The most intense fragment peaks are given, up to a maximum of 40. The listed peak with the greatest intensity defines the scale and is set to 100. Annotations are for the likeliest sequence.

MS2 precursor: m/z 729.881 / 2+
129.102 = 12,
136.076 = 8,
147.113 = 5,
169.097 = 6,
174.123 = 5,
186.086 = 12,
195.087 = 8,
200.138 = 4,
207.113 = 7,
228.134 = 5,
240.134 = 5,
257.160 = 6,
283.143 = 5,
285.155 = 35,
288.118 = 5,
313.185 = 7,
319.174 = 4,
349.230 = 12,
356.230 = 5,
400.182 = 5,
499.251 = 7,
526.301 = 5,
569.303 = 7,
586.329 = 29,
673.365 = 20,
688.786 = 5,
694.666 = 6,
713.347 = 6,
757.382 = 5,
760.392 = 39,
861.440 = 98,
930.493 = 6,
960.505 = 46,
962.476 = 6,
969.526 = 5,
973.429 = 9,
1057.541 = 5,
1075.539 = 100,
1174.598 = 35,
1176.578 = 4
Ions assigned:
m/z 129.102: a2
m/z 186.086: int. GQ
m/z 200.138: int. QV-CO
m/z 228.134: int. QV
m/z 257.160: a3
m/z 285.155: b3
m/z 319.174: y3
m/z 400.182: int. GQVD
m/z 499.251: b5
m/z 569.303: y6-NH3
m/z 586.329: y6
m/z 673.365: y7
m/z 760.392: y8
m/z 861.440: y9
m/z 960.505: y10
m/z 1057.541: y11-H2O
m/z 1075.539: y11
m/z 1174.598: y12
What it could be:
1) VGQVDVTSSPGLSGR (confidence 0.99)
Modified residues: none
Share of listed intensity explained: 78%
Backbone bonds with an ion: 8 of 14
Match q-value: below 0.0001
Order taken from the database: V1-Q3, P10-L12, S13-R15

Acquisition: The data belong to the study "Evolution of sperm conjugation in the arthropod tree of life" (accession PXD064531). Conditions of this sample: organism: Cuerna striata; material: spermatostyles (pooled from several males); extract: SDS-PAGE gel slice, in-gel tryptic digest; fraction: gel slice 2. Cleaved with trypsin. Instrument used: Orbitrap Fusion Lumos.